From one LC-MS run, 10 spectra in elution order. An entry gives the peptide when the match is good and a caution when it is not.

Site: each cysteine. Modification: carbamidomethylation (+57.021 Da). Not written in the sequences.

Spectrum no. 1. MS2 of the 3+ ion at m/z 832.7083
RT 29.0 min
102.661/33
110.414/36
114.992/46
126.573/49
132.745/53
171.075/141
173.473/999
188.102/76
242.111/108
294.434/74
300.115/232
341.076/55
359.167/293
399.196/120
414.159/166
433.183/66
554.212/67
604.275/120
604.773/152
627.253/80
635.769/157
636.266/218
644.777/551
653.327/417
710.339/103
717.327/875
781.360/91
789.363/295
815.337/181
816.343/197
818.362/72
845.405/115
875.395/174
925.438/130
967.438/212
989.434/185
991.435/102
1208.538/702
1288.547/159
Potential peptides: {"GDTGPAGPKGEP[+15.9949]GAP[+15.9949]GENGTP[+15.9949]GAM[+15.9949]GPR": 0.25, "GDTGPAGPKGEP[+15.9949]GAP[+15.9949]GENGTP[+15.9949]GAMGP[+15.9949]R": 0.10}
Measured neutral mass: 2495.103 Da
Marked peaks for the leading candidate: P[+15.9949]G internal (171.08) | P[+15.9949]GA internal (242.11) | GEP[+15.9949] internal (300.12) | y7++ (359.17) | P[+15.9949]GEN internal (414.16) | y6 (604.28) | b14++ (604.77) | y13-H2O++ (635.77) | y13-NH3++ (636.27) | y13++ (644.78) | y7-CH4SO (653.33) | y7 (717.33) | y9 (875.40) | y10-CH4SO (925.44) | b11 (967.44) | y10 (989.43) | b14 (1208.54) | y13 (1288.55)

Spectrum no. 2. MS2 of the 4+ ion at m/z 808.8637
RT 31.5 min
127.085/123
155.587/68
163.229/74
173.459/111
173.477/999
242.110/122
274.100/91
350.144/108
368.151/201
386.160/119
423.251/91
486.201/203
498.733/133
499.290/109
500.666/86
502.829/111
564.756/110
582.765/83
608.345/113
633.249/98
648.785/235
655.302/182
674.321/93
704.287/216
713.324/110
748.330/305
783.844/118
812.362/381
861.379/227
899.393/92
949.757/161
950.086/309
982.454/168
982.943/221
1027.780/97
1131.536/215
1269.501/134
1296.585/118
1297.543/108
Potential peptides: {"GPSGSP[+15.9949]GP[+15.9949]DGNKGEP[+15.9949]GAVGAAGAP[+15.9949]GHQGAAGMP[+15.9949]GER": 0.30, "GPSGSP[+15.9949]GP[+15.9949]DGNKGEP[+15.9949]GAVGAAGAP[+15.9949]GHQGAAGM[+15.9949]PGER": 0.10}
Measured neutral mass: 3231.426 Da
Marked peaks for the leading candidate: a2 (127.09) | b3 (242.11) | b5-H2O (368.15) | b5 (386.16) | y13++ (648.79) | y22+++ (655.30) | y15-NH3++ (704.29) | y16++ (748.33) | y17++ (783.84) | y18++ (812.36) | y9 (861.38) | y31+++ (949.76) | y31+++ M+1 (950.09) | y22++ (982.45) | b14 (1269.50) | y13 (1296.59)

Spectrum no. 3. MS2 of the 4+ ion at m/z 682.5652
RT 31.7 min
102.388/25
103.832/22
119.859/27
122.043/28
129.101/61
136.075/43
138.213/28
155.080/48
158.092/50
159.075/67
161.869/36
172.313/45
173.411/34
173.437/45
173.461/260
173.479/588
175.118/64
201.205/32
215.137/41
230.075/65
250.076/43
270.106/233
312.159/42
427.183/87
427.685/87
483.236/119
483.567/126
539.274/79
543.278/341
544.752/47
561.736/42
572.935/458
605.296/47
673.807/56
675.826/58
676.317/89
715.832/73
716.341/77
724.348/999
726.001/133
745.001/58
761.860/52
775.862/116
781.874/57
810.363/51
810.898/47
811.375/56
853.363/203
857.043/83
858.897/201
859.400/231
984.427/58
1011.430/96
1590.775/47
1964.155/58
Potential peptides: {"GTPGPKGDDGEPGDPGTDNNRP[+15.9949]GPPGPR": 0.15, "GTPGPKGDDGEPGDPGTDNNRPGPP[+15.9949]GPR": 0.15}
Measured neutral mass: 2726.232 Da
Marked peaks for the leading candidate: y1-NH3 (158.09) | b2 (159.08) | y1 (175.12) | PGD internal (270.11) | y3-NH3 (312.16) | y14+++ (483.24) | y14+++ M+1 (483.57) | y10++ (539.27) | y17+++ (572.94) | y13++ (675.83) | y14-NH3++ (715.83) | y14-NH3++ M+1 (716.34) | y14++ (724.35) | y15++ (781.87) | y16++ (810.36) | y26+++ (857.04) | y17++ (858.90) | y17++ M+1 (859.40) | b11 (1011.43)

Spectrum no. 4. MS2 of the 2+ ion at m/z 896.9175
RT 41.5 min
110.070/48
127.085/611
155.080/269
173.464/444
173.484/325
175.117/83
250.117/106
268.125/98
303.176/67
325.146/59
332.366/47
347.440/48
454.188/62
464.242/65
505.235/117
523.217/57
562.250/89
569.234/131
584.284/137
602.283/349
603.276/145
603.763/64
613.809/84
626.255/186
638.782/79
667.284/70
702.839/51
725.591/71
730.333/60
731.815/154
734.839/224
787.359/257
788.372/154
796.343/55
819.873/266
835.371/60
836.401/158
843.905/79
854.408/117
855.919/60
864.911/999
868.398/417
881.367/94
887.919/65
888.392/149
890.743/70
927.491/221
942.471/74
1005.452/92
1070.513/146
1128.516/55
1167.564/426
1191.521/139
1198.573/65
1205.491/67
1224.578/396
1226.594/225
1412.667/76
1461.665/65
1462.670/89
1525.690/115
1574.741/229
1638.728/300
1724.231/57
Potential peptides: {"GPP[+15.9949]GPM[+15.9949]GPP[+15.9949]GLGGAP[+15.9949]GEAGR": 0.55, "GPP[+15.9949]GP[+15.9949]MGPP[+15.9949]GLGGAP[+15.9949]GEAGR": 0.20}
Measured neutral mass: 1791.820 Da
Marked peaks for the leading candidate: a2 (127.09) | b2 (155.08) | y1 (175.12) | b3-H2O (250.12) | b3 (268.13) | y3 (303.18) | b4 (325.15) | b6-CH4SO (505.24) | b6 (569.23) | y13++ (584.28) | y6 (602.28) | b7 (626.26) | y16-CH4SO++ (702.84) | y8 (730.33) | y16++ (734.84) | y9 (787.36) | y18++ (819.87) | y19-CH4SO++ (836.40) | parent-CH4SO++ (864.91) | y19++ (868.40) | parent-NH3++ (888.39) | y12 (1070.51) | y13 (1167.56) | y14 (1224.58) | y17 (1525.69) | y18-CH4SO (1574.74) | y18 (1638.73)

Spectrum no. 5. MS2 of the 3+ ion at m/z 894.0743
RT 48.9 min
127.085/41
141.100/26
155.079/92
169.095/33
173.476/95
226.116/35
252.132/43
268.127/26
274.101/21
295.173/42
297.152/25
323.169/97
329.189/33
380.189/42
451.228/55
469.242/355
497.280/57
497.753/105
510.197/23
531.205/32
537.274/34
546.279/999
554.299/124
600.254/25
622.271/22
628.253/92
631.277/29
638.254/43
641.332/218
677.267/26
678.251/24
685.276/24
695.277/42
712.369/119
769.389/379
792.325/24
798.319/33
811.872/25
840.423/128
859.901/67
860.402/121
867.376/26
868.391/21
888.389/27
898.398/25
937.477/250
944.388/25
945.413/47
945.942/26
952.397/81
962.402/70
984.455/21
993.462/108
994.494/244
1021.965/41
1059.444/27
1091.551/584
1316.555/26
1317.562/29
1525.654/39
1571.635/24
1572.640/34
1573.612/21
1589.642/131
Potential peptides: {"GFTGM[+15.9949]QGPP[+15.9949]GPP[+15.9949]GSSGEPGPAGASGPAGPR": 0.70}
Measured neutral mass: 2679.201 Da
Marked peaks: GP-CO internal (127.09) | PA-CO internal (141.10) | GP internal (155.08) | PA internal (169.10) | GPA internal (226.12) | PGP internal (252.13) | GPP[+15.9949] internal (268.13) | SGE internal (274.10) | PAGA internal (297.15) | PGPA internal (323.17) | y3 (329.19) | PGPAG internal (380.19) | PGPAGA internal (451.23) | y11++ (469.24) | y5 (497.28) | y12++ (497.75) | b5 (510.20) | y6-NH3 (537.27) | y13++ (546.28) | y6 (554.30) | b7-CH4SO (631.28) | b6 (638.25) | y7 (641.33) | b7-H2O (677.27) | b7-NH3 (678.25) | b7 (695.28) | y8 (712.37) | y9 (769.39) | b8 (792.33) | y10 (840.42) | y20++ (859.90) | y20++ M+1 (860.40) | parent-NH3+++ (888.39) | b10-CH4SO (898.40) | y11 (937.48) | b10-H2O (944.39) | b10 (962.40) | y23-H2O++ (984.46) | y23++ (993.46) | y12 (994.49) | y24++ (1021.97) | b11 (1059.44) | y13 (1091.55) | b14 (1316.56) | b14 M+1 (1317.56) | b17-H2O (1571.64) | b17-H2O M+1 (1572.64) | b17 (1589.64)

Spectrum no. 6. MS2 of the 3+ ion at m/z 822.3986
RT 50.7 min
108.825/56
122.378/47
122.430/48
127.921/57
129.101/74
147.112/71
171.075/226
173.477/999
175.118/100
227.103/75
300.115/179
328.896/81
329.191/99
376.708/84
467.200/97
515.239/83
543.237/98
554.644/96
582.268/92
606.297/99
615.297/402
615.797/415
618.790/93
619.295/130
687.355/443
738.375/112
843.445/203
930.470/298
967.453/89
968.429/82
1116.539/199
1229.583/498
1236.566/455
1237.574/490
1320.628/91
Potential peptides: {"GDTGPAGPKGEP[+15.9949]GVP[+15.9949]GESGVAGVMGPR": 0.35}
Measured neutral mass: 2464.174 Da
Marked peaks: P[+15.9949]G internal (171.08) | y1 (175.12) | GEP[+15.9949] internal (300.12) | y3 (329.19) | P[+15.9949]GESGV internal (543.24) | y13++ (615.30) | y13++ M+1 (615.80) | b14++ (618.79) | b14++ M+1 (619.30) | y7 (687.36) | y9 (843.45) | y10 (930.47) | y12 (1116.54) | y13 (1229.58) | b14 (1236.57) | b14 M+1 (1237.57)

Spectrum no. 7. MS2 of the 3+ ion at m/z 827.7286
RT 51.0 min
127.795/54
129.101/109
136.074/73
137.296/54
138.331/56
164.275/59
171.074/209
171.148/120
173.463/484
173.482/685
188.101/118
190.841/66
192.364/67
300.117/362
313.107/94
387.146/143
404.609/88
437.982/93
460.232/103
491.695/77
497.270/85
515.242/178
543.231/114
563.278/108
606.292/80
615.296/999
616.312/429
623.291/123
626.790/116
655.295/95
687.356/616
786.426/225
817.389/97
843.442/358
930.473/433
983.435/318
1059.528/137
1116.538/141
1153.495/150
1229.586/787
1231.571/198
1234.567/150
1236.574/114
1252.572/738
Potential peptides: {"GDTGPAGP[+15.9949]KGEP[+15.9949]GVP[+15.9949]GESGVAGVMGPR": 0.20, "GDTGP[+15.9949]AGPKGEP[+15.9949]GVP[+15.9949]GESGVAGVMGPR": 0.15}
Measured neutral mass: 2480.164 Da
Marked peaks for the leading candidate: GP[+15.9949] internal (171.07) | GEP[+15.9949] internal (300.12) | b4-H2O (313.11) | P[+15.9949]GES internal (387.15) | y4 (460.23) | y13-H2O++ (606.29) | y13++ (615.30) | y6 (616.31) | b14++ (626.79) | y7 (687.36) | y8 (786.43) | y9 (843.44) | y10 (930.47) | b11 (983.44) | y11 (1059.53) | y12 (1116.54) | b13 (1153.50) | y13 (1229.59) | b14-H2O (1234.57) | b14 (1252.57)

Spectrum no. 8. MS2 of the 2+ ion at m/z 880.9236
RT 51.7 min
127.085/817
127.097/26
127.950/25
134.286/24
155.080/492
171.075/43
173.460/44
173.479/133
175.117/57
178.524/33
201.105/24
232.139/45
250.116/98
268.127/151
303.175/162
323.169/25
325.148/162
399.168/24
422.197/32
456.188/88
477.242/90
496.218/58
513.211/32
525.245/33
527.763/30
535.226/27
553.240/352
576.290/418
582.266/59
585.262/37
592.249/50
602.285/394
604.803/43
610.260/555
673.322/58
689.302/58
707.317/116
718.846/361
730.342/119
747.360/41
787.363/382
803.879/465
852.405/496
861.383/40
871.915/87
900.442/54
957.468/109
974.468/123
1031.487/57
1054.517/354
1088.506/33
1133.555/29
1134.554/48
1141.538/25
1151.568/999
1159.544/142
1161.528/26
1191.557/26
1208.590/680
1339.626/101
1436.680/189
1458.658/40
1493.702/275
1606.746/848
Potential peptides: {"GPP[+15.9949]GPMGPPGLGGAP[+15.9949]GEAGR": 0.75}
Measured neutral mass: 1759.833 Da
Marked peaks: a2 (127.09) | b2 (155.08) | P[+15.9949]G internal (171.08) | y1 (175.12) | y2 (232.14) | b3-H2O (250.12) | b3 (268.13) | y3 (303.18) | b4 (325.15) | P[+15.9949]GPM internal (399.17) | b5 (422.20) | P[+15.9949]GPMG internal (456.19) | PP[+15.9949]GPM internal (496.22) | a6 (525.25) | y12++ (527.76) | b6-H2O (535.23) | b6 (553.24) | y13++ (576.29) | a7 (582.27) | y6-NH3 (585.26) | b7-H2O (592.25) | y6 (602.29) | y14++ (604.80) | b7 (610.26) | y7 (673.32) | b8-H2O (689.30) | b8 (707.32) | y16++ (718.85) | y8 (730.34) | y17++ (747.36) | y9 (787.36) | y18++ (803.88) | y19++ (852.41) | b10 (861.38) | parent-H2O++ (871.92) | y10 (900.44) | y11 (957.47) | b11 (974.47) | b12 (1031.49) | y12 (1054.52) | b13 (1088.51) | y13-H2O (1133.56) | y13-NH3 (1134.55) | b14-H2O (1141.54) | y13 (1151.57) | b14 (1159.54) | y14-NH3 (1191.56) | y14 (1208.59) | y15 (1339.63) | y16 (1436.68) | b17 (1458.66) | y17 (1493.70) | y18 (1606.75)

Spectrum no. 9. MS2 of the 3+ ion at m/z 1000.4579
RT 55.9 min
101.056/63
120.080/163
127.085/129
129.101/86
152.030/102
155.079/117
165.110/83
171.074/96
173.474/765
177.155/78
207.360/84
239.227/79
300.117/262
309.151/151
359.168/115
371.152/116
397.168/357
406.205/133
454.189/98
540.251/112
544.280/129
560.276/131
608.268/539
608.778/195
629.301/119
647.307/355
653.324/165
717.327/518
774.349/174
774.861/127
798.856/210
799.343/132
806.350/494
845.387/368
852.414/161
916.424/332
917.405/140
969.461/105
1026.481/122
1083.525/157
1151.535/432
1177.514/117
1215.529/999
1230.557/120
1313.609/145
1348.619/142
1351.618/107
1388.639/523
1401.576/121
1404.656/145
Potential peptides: {"GPPGPPGSPGPQGFTGPP[+15.9949]GEP[+15.9949]GEAGAP[+15.9949]GAMGP[+15.9949]R": 0.30, "GPPGPPGSPGPQGFTGP[+15.9949]PGEP[+15.9949]GEAGAP[+15.9949]GAM[+15.9949]GPR": 0.10}
Measured neutral mass: 2998.352 Da
Marked peaks for the leading candidate: imm. F (120.08) | a2 (127.09) | b2 (155.08) | P[+15.9949]G internal (171.07) | P[+15.9949]GE internal (300.12) | b4 (309.15) | y7++ (359.17) | P[+15.9949]GEA internal (371.15) | PP[+15.9949]GE internal (397.17) | b5 (406.21) | b7 (560.28) | y13++ (608.27) | b8-H2O (629.30) | b8 (647.31) | y7 (717.33) | y17++ (806.35) | y9 (845.39) | y10 (916.42) | b12 (1026.48) | b13 (1083.53) | y13 (1215.53) | b14 (1230.56) | b15-H2O (1313.61) | b16 (1388.64) | y15 (1401.58)

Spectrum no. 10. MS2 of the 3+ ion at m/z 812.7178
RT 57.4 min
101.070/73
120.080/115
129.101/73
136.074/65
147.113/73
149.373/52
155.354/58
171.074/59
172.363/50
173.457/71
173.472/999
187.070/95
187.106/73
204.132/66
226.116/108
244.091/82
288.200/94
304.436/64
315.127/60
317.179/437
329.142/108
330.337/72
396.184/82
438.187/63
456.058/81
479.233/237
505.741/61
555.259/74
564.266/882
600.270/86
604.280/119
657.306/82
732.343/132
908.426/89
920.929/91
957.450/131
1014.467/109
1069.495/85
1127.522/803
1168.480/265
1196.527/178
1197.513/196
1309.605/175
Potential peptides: {"GEQGPAGPP[+15.9949]GFQGLP[+15.9949]GPQGATGEP[+15.9949]GK": 0.35}
Measured neutral mass: 2435.132 Da
Marked peaks: imm. Q (101.07) | imm. F (120.08) | y1-H2O (129.10) | y1 (147.11) | P[+15.9949]G internal (171.07) | b2 (187.07) | y2-NH3 (187.11) | y2 (204.13) | PQ internal (226.12) | b3 (315.13) | y3 (317.18) | P[+15.9949]GPQ internal (396.18) | y10++ (479.23) | y12-H2O++ (555.26) | y12++ (564.27) | PP[+15.9949]GFQG internal (600.27) | y6 (604.28) | y7-H2O (657.31) | y8 (732.34) | y10 (957.45) | y11 (1014.47) | y12 (1127.52) | b13 (1196.53) | b14 (1309.61)

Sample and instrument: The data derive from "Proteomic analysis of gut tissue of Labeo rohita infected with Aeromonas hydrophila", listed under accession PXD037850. The specimen is from Labeo rohita. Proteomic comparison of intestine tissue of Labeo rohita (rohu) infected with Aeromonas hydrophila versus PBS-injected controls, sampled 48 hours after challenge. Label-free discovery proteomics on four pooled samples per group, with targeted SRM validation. Sample details: material: intestine tissue; treatment: vehicle (PBS injection); time: 48 hours post infection. The protease here was trypsin. The peptide ions were fragmented by HCD; the mass spectrometer was Orbitrap Fusion.